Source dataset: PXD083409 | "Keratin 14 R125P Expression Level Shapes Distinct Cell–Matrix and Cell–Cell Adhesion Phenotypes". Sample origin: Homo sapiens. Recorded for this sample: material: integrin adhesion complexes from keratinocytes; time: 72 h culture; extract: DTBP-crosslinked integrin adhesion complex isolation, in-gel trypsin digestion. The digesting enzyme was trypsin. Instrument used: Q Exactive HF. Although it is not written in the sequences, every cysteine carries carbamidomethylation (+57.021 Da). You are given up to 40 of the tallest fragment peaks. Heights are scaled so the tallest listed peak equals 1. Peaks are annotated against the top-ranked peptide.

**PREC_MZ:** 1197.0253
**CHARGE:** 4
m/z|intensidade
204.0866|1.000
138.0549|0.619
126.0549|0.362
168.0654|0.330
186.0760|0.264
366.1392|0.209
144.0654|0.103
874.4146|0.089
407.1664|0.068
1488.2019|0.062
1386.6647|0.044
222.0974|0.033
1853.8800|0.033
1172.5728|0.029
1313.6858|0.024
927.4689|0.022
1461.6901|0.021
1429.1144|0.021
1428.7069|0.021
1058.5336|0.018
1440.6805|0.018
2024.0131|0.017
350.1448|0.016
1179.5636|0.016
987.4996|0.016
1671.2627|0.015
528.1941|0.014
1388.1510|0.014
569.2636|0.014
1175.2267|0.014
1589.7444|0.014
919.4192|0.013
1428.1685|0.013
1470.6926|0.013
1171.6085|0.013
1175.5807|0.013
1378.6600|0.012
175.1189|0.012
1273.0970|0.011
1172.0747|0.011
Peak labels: 175.1189 = y1 +R, 569.2636 = y5, 874.4146 = y8 +PAH, 987.4996 = y9 +L, 1058.5336 = y10 +A, 1171.6085 = y11 +L, 1313.6858 = y13 +AA, 1428.7069 = y14 +D, 1853.8800 = y18, 927.4689 = y18++, 2024.0131 = y20 +GI, 1172.0747 = y23++ +GFD, 1273.0970 = y25++ +SD, 919.4192 = b9, 138.0549 = oxonium HexNAc fragment, 144.0654 = oxonium HexNAc fragment, 168.0654 = oxonium HexNAc-2H2O, 186.0760 = oxonium HexNAc-H2O, 204.0866 = oxonium HexNAc, 366.1392 = oxonium HexHexNAc, 528.1941 = oxonium Hex2HexNAc, 1386.6647 = Y0++, 1488.2019 = Y1++, 1589.7444 = Y2++, 1172.5728 = y23++ iso1
Leading candidate: NISDGFDGIPDNVDAALALPAHSYSGR, glycosylated (about 2013 Da of glycan, composition uncertain)
Probability correct: 90%
Precursor neutral mass: 4784.072 Da